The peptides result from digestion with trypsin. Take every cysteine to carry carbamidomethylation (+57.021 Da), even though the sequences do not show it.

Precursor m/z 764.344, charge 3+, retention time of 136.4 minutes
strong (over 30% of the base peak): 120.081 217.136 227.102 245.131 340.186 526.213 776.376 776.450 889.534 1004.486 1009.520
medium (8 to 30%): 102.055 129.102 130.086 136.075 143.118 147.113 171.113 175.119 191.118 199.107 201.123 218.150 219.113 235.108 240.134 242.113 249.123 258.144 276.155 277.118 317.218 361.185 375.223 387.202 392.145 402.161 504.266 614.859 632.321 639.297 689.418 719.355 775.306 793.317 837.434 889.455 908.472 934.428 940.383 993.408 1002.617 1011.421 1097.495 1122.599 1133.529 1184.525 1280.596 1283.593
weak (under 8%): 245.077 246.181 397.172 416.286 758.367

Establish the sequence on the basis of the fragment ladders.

Converting the precursor at m/z 764.344 (3+) to neutral mass gives 2290.010 Da.

From a start of water plus a proton (19.018), the y ions read from the C-terminal end:
y1 147.113: +128.095 = K
y2 276.155: +129.042 = E
y3 375.223: +99.068 = V
y4 504.266: +129.043 = E
y5 632.321: +128.055 = Q
y6 719.355: +87.034 = S
y7 776.376: +57.021 = G
y8 889.455: +113.079 = L/I
y9 1004.486: +115.031 = D
y10 1133.529: +129.043 = E
y11 1280.596: +147.067 = F
Step from the last y ion to MH+: 1010.42 = unidentified residues

b series, reading in from the N-terminus, initial value a proton (1.007):
b? 242.113: +241.106 = unidentified residues
b? 793.317: +551.204 = unidentified residues
b? 940.383: +147.066 = F
b? 1011.421: +71.038 = A

These singly charged ions give only part of the sequence: [241.106 Da][551.204 Da]FAFEDLGSQEVEK. Leu and Ile weigh the same, so both are written L.

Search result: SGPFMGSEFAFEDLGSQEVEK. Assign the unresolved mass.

SGP accounts for the 241.106 gap (calc. 241.106).
FMGSE accounts for the 551.204 gap (calc. 551.205).
The peptide's calculated mass is 2290.010 Da.

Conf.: 0.99
Ions assigned: y1 147.113; y2 276.155; y3 375.223; y4 504.266; y5 632.321; y6 719.355; y7 776.376; y8 889.455; y9 1004.486; y10 1133.529; y11 1280.596; b3 242.113; b8 793.317; b9 940.383; b10 1011.421; y1-18 129.102; y1-17 130.086; y2-18 258.144; y7-18 758.367; b8-18 775.306; b10-18 993.408; internal-FED 392.145; internal-GSQE 402.161; imm. E 102.055; imm. F 120.081